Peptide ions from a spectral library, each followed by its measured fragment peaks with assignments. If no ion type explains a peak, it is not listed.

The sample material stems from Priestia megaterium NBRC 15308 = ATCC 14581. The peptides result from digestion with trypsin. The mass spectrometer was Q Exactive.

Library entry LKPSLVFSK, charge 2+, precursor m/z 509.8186
MZ:72.081 y:8 id:imm V;
MZ:84.081 y:22 id:imm K-NH3;
MZ:86.097 y:26 id:imm L/I;
MZ:120.081 y:3 id:imm F;
MZ:129.102 y:100 id:y1-H2O;
MZ:130.086 y:3 id:y1-NH3;
MZ:147.113 y:3 id:y1;
MZ:234.145 y:2 id:y2;
MZ:242.186 y:2 id:b2;
MZ:381.213 y:2 id:y3;
MZ:680.398 y:1 id:y6;
MZ:777.445 y:3 id:y7
Chance of being right: 99%

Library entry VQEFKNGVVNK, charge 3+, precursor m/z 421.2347
MZ:101.071 y:3 id:imm Q;
MZ:102.055 y:6 id:imm E;
MZ:120.081 y:15 id:imm F;
MZ:129.102 y:100 id:y1-H2O;
MZ:130.086 y:25 id:y1-NH3;
MZ:147.113 y:26 id:y1;
MZ:211.107 y:6 id:b2-NH3;
MZ:228.133 y:5 id:b2;
MZ:243.144 y:5 id:y2-H2O;
MZ:244.129 y:9 id:y2-NH3;
MZ:261.155 y:19 id:y2;
MZ:271.140 y:6 id:int NGV;
MZ:360.222 y:9 id:y3;
MZ:516.313 y:5 id:y5;
MZ:573.303 y:2 id:y10-NH3^2;
MZ:630.351 y:5 id:y6
Chance of being right: 99%

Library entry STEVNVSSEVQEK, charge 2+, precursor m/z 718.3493
MZ:102.055 y:21 id:imm E;
MZ:129.102 y:20 id:y1-H2O;
MZ:147.112 y:11 id:y1;
MZ:161.092 y:16 id:a2;
MZ:171.076 y:100 id:b2-H2O;
MZ:186.124 y:11 id:int VN-CO;
MZ:189.087 y:19 id:b2;
MZ:201.123 y:9 id:int EV-CO;
MZ:203.102 y:5 id:int TE-CO;
MZ:211.108 y:12 id:int EV-H2O;
MZ:213.086 y:4 id:int TE-H2O;
MZ:214.118 y:16 id:int VN;
MZ:229.118 y:13 id:int EV;
MZ:231.099 y:11 id:int TE;
MZ:258.109 y:8 id:int QE;
MZ:258.145 y:4 id:y2-H2O;
MZ:300.118 y:77 id:b3-H2O;
MZ:304.112 y:5 id:int SSE;
MZ:318.131 y:24 id:b3;
MZ:325.149 y:14 id:int EVN-H2O;
MZ:343.158 y:8 id:int EVN;
MZ:386.202 y:21 id:y3-H2O;
MZ:387.189 y:24 id:y3-NH3;
MZ:404.214 y:5 id:y3;
MZ:503.285 y:24 id:y4;
MZ:514.213 y:8 id:b5-NH3;
MZ:806.385 y:55 id:y7;
MZ:905.452 y:16 id:y8;
MZ:1002.460 y:5 id:y9-NH3;
MZ:1019.491 y:18 id:y9
Chance of being right: 99%